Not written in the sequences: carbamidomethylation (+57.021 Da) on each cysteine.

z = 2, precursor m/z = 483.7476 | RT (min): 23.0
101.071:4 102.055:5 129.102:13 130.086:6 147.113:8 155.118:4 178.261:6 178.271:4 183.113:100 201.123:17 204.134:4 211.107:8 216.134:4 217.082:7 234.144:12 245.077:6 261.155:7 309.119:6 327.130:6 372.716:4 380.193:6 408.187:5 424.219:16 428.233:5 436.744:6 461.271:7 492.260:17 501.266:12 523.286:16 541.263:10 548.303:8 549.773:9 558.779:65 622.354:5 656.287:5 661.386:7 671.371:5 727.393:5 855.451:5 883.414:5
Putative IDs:
1. EGGTVVYGGK (confidence 99%)
Modified residues: none; Monoisotopic mass: 965.4818 Da; Matched intensity: 19%; Cleavages seen: 6 of 9; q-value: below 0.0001; Neutral mass: 965.481 Da; Order not shown by the fragments: E1-T4
Interpreted peaks:
mz,ion
523.29,y5
424.22,y4
129.10,y1-H2O
147.11,y1
261.16,y3
327.13,b4-H2O
130.09,y1-NH3
622.35,y6
102.06,a1
204.13,y2

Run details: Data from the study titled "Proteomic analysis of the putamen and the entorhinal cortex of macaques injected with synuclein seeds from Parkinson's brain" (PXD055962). The sample: organism: Papio (baboon). Enzyme used for proteolysis: trypsin. The fragmentation method was HCD, and the measurements were made on Orbitrap Fusion Lumos.